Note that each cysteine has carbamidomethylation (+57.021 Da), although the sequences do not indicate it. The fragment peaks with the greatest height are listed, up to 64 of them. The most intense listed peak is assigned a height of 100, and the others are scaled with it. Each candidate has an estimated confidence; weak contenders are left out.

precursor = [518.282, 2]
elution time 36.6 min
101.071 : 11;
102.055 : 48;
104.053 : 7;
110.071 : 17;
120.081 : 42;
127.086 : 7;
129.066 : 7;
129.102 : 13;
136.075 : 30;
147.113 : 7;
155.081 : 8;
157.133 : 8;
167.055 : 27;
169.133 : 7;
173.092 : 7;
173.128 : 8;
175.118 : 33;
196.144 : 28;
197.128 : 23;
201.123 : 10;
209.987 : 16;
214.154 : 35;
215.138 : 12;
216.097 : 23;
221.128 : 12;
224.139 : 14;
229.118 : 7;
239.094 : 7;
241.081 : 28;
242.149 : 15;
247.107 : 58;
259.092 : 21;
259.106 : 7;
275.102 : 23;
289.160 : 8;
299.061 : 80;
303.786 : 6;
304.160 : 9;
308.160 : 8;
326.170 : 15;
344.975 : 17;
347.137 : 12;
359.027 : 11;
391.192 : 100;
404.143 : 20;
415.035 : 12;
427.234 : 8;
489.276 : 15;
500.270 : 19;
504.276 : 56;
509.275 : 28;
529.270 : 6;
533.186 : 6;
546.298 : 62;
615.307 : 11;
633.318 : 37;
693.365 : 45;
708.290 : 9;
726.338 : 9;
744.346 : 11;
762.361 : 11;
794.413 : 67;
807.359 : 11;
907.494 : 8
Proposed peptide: QLTFGSINR
Match probability: 99%
Modifications: none; Molecular formula: C45H74N14O14; Calculated mass: 1034.5509 Da; Intensity explained: 30%; Bond coverage: 7 of 8; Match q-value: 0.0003; Neutral mass: 1034.549 Da; Order taken from the database: S6-I7
Identified fragments: y7 = 794.413 | y5 = 546.298 | y6 = 693.365 | imm(F) = 120.081 | a2 = 214.154 | y1 = 175.118 | p-H2O++ = 509.275 | y4 = 489.276 | b3-NH3 = 326.170 | b2 = 242.149 | b2-H2O = 224.139 | a1 = 101.071 | y8 = 907.494 | y2 = 289.160 | b5-H2O = 529.270

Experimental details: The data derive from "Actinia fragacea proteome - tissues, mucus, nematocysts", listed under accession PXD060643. Sample: Actinia fragacea. Conditions of this sample: extract: SDT buffer protein extract, trypsin digest. The proteins had been digested by trypsin. Note that the data were acquired on Q Exactive HF with HCD fragmentation.